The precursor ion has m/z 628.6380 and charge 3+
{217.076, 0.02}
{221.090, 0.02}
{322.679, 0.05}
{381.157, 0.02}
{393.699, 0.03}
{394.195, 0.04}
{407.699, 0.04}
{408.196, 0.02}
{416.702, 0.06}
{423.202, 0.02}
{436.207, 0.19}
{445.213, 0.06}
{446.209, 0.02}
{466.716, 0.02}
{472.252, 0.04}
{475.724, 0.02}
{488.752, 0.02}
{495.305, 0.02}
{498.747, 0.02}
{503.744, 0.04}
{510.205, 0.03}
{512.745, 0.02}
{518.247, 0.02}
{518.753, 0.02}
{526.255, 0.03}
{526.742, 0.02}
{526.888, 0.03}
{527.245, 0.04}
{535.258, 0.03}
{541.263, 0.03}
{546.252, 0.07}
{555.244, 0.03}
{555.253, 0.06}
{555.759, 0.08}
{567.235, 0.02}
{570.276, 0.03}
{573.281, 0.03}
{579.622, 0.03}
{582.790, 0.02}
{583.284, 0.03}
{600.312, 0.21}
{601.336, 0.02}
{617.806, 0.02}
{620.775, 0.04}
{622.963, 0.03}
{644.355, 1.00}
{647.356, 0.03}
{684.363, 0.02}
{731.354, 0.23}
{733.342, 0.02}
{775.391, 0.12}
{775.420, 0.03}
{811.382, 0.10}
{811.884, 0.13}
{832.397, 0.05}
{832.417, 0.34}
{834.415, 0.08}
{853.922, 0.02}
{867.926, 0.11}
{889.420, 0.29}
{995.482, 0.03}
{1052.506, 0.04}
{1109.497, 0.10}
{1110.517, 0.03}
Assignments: y5+ at 644.355, y5++ at 322.679, y6+ at 775.391, y7+ at 832.417, y8+ at 995.482, y9+ at 1052.506, b5+ at 472.252, b7+ at 600.312, b8+ at 731.354, b9+ at 832.397, b9++ at 416.702, b10+ at 889.420, b10++ at 445.213, b11++ at 526.742, b12+ at 1109.497, b12++ at 555.253, b13++ at 620.775, b16++ at 811.382, b17++ at 867.926, y9-NH3++ at 518.247, b6-NH3+ at 526.255, b7-NH3+ at 583.284, b9-H2O++ at 407.699, b10-H2O++ at 436.207, b12-H2O++ at 546.252, precursor-NH3+++ at 622.963, int PRQI at 495.305, y9-NH3++ 13C at 518.753, b12++ 13C at 555.759, b16++ 13C at 811.884
Rank 1: KGASQAGMTGYGMPRQIM - 99%
PTMs: none | Chemical formula: C78H130N24O24S3 | Matched intensity: 79% | Bond coverage: 10 of 17 | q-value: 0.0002 | Protein match: Transgelin-3 (Tagln3, Q9R1Q8) | Position in protein: 182-199 | Protein's organism: Mus musculus

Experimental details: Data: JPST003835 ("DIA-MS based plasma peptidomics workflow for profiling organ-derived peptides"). The sample was sourced from Mus musculus. The peptides were analyzed without enzymatic digestion. The data come from timsTOF HT.